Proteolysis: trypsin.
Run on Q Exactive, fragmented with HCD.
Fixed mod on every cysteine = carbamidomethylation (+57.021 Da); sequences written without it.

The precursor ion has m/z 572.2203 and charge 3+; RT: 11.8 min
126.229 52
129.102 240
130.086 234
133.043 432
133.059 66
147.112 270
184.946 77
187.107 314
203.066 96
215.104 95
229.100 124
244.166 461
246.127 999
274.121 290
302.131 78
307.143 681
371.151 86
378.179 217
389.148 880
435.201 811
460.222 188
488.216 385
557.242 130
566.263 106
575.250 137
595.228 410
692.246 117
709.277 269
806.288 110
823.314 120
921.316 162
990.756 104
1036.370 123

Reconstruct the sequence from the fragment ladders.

The precursor has m/z 572.2203 and charge 3+, which gives a neutral mass of 1713.639 Da.

y ladder as read from the C-terminus, with water plus a proton (19.018) as the base:
y1 147.112: +128.094 = K
y2 307.143: +160.031 = C(+57.02)
y3 378.179: +71.036 = A
y4 435.201: +57.022 = G
y5 595.228: +160.027 = C(+57.02)
y6 709.277: +114.049 = N
y7 823.314: +114.037 = N
Delta mass, final y ion to intact peptide (MH+): 891.33 = a gap that this step does not resolve

b ladder, read from the N-terminal end, beginning with a proton (1.007):
b2 274.121: +273.114 = possibly C(+57.02) + L/I, or S + W
b3 389.148: +115.027 = D
b4 488.216: +99.068 = V
b5 575.250: +87.034 = S

Between the cleavages of b 575.250 and y 823.314, by the precursor mass: 317.09 = a gap that this step does not resolve

Together the steps give [273.114]DVS[317.09]NNCGACK, with each open stretch written as its mass.

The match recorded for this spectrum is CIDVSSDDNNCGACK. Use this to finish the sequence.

Gap 273.114 -> C(+57.02)I (273.115)
Gap 317.09 -> SDD (317.086)
The peptide's calculated mass is 1713.639 Da.

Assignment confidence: 0.99
Ions assigned: 129.102: y1-H2O | 130.086: y1-NH3 | 133.043: a1 | 147.112: y1 | 187.107: internal VS | 203.066: internal SD | 215.104: internal DV | 246.127: a2 | 274.121: b2 | 302.131: internal DVS | 307.143: y2 | 378.179: y3 | 389.148: b3 | 435.201: y4 | 460.222: a4 | 488.216: b4 | 557.242: b5-H2O | 575.250: b5 | 595.228: y5 | 692.246: y6-NH3 | 709.277: y6 | 806.288: y7-NH3 | 823.314: y7 | 921.316: y8-NH3